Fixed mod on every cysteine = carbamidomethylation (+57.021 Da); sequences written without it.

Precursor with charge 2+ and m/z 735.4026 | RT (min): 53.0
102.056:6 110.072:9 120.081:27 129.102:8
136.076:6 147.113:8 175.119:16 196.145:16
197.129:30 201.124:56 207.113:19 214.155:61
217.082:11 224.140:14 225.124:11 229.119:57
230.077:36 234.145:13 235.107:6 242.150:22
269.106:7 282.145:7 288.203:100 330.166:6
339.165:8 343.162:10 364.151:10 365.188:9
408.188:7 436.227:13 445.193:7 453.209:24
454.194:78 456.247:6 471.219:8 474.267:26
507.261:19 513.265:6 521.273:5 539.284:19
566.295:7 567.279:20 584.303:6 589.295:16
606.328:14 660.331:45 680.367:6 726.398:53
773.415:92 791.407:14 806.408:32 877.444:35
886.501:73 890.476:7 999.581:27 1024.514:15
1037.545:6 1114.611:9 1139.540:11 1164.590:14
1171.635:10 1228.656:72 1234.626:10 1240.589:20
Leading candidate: QLGGDIILADADIR (confident)
Precursor error: +1.4 ppm
Intensity explained: 61%
Organism: Photorhabdus laumondii
Residues whose order the peaks leave open: Q1-L2, A11-D12
Ions assigned:
102.056:6[?] 110.072:9[?] 120.081:27[?] 129.102:8[?]
136.076:6[?] 147.113:8[?] 175.119:16[y1] 196.145:16[?]
197.129:30[?] 201.124:56[?] 207.113:19[?] 214.155:61[a2]
217.082:11[?] 224.140:14[b2-H2O] 225.124:11[b2-NH3] 229.119:57[?]
230.077:36[internal-GGD] 234.145:13[?] 235.107:6[?] 242.150:22[b2]
269.106:7[?] 282.145:7[b3-NH3] 288.203:100[y2] 330.166:6[?]
339.165:8[b4-NH3] 343.162:10[internal-LGGD] 364.151:10[?] 365.188:9[?]
408.188:7[?] 436.227:13[?] 445.193:7[?] 453.209:24[b5-H2O]
454.194:78[b5-NH3] 456.247:6[?] 471.219:8[b5] 474.267:26[y4]
507.261:19[?] 513.265:6[?] 521.273:5[?] 539.284:19[?]
566.295:7[b6-H2O] 567.279:20[b6-NH3] 584.303:6[b6] 589.295:16[y5]
606.328:14[?] 660.331:45[y6] 680.367:6[b7-NH3] 726.398:53[parent-H2O++]
773.415:92[y7] 791.407:14[?] 806.408:32[?] 877.444:35[?]
886.501:73[y8] 890.476:7[?] 999.581:27[y9] 1024.514:15[?]
1037.545:6[?] 1114.611:9[y10] 1139.540:11[?] 1164.590:14[b12-H2O]
1171.635:10[y11] 1228.656:72[y12] 1234.626:10[?] 1240.589:20[?]
Probable second peptide in the scan: VETDFAAEVAAMSK (2+), giving 147.113 -> y1 | 229.119 -> b2 | 234.145 -> y2 | 330.166 -> b3 | 365.188 -> y3 | 436.227 -> y4 | 445.193 -> b4 | 507.261 -> y5 | 606.328 -> y6 | 806.408 -> y8 | 877.444 -> y9 | 1024.514 -> y10 | 1139.540 -> y11 | 1240.589 -> y12

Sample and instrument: The sample was prepared from Photorhabdus laumondii. Peptides were produced with trypsin as the protease. Acquisition instrument: Q Exactive.